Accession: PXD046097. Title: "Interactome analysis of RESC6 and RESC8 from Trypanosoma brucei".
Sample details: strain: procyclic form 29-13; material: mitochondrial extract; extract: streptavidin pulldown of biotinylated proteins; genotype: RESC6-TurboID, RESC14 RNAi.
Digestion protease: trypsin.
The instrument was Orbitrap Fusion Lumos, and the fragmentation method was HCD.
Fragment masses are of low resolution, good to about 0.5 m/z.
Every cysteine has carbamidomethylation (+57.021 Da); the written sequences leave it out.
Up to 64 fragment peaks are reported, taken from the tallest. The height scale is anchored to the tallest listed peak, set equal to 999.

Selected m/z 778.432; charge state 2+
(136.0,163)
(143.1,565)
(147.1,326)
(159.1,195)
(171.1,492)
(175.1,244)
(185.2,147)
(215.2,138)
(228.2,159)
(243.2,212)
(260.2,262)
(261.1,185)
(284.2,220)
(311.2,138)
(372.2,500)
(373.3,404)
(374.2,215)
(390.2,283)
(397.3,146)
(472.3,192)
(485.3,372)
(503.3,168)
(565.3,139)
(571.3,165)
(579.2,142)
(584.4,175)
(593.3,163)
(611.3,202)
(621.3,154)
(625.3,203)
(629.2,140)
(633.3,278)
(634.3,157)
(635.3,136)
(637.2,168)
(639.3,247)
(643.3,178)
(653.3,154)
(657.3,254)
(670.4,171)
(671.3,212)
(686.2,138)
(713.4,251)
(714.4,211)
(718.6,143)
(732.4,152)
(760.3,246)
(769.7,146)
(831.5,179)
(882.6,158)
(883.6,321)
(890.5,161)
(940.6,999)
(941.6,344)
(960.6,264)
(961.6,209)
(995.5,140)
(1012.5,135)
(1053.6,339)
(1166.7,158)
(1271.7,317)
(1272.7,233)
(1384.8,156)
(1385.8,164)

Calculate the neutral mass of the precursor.
Take the m/z, subtract 1.00728, multiply what remains by 2, and you get 1554.849 Da.

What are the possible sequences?
ELM[Oxidation]LLGGIEVPAAAR
Posterior probability: 0.99

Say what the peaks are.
{"175.1": "y(1)", "215.2": "a(2)", "228.2": "y(2)-H2O", "243.2": "b(2)", "372.2": "b(3)-H2O", "390.2": "b(3)", "485.3": "y(5)", "503.3": "b(4)", "584.4": "y(6)", "713.4": "y(7)", "769.7": "parent-H2O++", "883.6": "y(9)", "940.6": "y(10)", "941.6": "y(10) iso1", "1053.6": "y(11)", "1166.7": "y(12)"}

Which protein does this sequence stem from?
Dynein heavy chain, putative (Tb03.27F10.490, Q57WX6), residues 701 to 715.

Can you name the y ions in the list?
y1, y5, y6, y7, y9, y10, y11 and y12.

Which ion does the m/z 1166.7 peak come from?
The m/z 1166.7 peak is y(12), meaning the last 12 residues (LLGGIEVPAAAR), charge 1+.